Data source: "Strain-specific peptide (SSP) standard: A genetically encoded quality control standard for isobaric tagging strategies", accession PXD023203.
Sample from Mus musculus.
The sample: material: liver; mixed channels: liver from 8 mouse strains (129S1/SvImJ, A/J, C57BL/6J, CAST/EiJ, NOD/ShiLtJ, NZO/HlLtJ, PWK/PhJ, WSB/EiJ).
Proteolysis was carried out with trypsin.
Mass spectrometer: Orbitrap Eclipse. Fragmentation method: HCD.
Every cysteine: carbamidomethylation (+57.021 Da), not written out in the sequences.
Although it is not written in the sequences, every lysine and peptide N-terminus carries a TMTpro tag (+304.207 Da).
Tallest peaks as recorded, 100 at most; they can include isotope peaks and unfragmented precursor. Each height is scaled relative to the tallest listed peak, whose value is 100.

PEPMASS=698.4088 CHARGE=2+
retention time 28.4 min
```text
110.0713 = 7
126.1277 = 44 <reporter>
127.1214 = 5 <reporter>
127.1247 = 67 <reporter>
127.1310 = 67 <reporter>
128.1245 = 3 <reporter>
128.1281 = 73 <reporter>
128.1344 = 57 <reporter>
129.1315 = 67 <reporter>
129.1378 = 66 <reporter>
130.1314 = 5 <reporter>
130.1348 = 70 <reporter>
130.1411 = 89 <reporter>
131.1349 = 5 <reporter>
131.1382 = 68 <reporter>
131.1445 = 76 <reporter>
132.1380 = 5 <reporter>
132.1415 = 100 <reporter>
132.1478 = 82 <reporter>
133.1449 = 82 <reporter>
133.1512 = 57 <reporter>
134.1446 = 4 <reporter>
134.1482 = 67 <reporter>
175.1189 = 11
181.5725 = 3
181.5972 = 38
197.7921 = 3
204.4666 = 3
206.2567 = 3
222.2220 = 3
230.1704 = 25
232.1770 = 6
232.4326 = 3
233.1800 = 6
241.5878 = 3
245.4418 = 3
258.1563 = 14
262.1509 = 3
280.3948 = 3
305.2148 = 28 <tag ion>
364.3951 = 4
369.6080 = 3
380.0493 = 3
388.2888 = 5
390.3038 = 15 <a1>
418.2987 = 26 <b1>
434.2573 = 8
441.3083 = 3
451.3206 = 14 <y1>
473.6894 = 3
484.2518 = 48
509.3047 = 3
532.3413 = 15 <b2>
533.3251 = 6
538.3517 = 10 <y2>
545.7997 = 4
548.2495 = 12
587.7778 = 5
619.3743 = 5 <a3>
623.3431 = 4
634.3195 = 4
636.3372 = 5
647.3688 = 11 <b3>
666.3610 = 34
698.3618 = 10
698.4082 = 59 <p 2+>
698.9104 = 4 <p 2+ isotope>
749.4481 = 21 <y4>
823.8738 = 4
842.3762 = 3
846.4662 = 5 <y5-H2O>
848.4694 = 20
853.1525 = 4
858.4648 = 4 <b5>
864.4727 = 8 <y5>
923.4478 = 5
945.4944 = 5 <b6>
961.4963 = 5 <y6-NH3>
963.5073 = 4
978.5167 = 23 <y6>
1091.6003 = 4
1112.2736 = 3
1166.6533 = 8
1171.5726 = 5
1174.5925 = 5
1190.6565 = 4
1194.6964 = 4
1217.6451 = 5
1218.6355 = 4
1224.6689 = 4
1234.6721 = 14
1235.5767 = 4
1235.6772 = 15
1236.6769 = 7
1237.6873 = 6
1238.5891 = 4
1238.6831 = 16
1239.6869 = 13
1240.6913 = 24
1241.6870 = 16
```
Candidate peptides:
1. INS(fo)PNSK | 90%
PTMs: formylation on S3 | Backbone bonds with an ion: 5 of 6 | From protein: Trifunctional enzyme subunit alpha, mitochondrial (Hadha, Q8BMS1) | Taxon: Mus musculus